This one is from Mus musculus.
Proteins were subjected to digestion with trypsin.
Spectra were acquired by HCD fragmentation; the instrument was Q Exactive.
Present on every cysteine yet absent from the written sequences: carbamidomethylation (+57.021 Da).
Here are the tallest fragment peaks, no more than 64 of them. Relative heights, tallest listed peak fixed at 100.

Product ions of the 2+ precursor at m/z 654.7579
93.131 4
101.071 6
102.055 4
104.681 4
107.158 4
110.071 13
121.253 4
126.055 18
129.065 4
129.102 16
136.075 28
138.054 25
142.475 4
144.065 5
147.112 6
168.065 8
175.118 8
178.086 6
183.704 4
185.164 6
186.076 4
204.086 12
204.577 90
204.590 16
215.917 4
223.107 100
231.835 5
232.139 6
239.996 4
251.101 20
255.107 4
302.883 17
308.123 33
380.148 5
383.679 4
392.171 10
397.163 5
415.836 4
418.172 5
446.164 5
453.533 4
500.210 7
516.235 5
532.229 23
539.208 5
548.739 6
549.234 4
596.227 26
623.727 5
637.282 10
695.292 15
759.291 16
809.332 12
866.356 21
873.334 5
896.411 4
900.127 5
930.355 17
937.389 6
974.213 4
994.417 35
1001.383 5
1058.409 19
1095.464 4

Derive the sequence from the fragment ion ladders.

Since the precursor at m/z 654.7579 has charge 2+, its neutral mass is 1307.501 Da.

With water plus a proton (19.018) as the starting point, the y ladder from the C-terminus reads:
y1 175.118: +156.100 = R
y2 232.139: +57.021 = G
y3 392.171: +160.032 = C(+57.02)
y4 539.208: +147.037 = M(+15.99)
y5 596.227: +57.019 = G
y6 759.291: +163.064 = Y
y7 873.334: +114.043 = N
y8 930.355: +57.021 = G
y9 1001.383: +71.028 = A
y10 1058.409: +57.026 = G
Subtracting the last y ion from MH+: 250.10 = a gap consistent with S + Y

For the b series, read from the N-terminus and start from a proton (1.007):
b2 251.101: +250.094 = a gap consistent with S + Y
b3 308.123: +57.022 = G

Together the steps give [250.094 Da]GAGNYGM[Oxidation]CGR, with each open stretch written as its mass.

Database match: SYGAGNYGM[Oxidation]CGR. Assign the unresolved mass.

250.094: SY, 250.095 by calculation
The whole peptide comes to 1307.502 Da, against 1307.501 measured.

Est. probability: 99%
Fragment ions: 136.075 -> imm. Y, 175.118 -> y1, 223.107 -> a2, 232.139 -> y2, 251.101 -> b2, 308.123 -> b3, 380.148 -> y6^2, 392.171 -> y3, 418.172 -> b5-H2O, 532.229 -> y5-CH4SO, 539.208 -> y4, 596.227 -> y5, 695.292 -> y6-CH4SO, 759.291 -> y6, 809.332 -> y7-CH4SO, 866.356 -> y8-CH4SO, 873.334 -> y7, 930.355 -> y8, 937.389 -> y9-CH4SO, 994.417 -> y10-CH4SO, 1001.383 -> y9, 1058.409 -> y10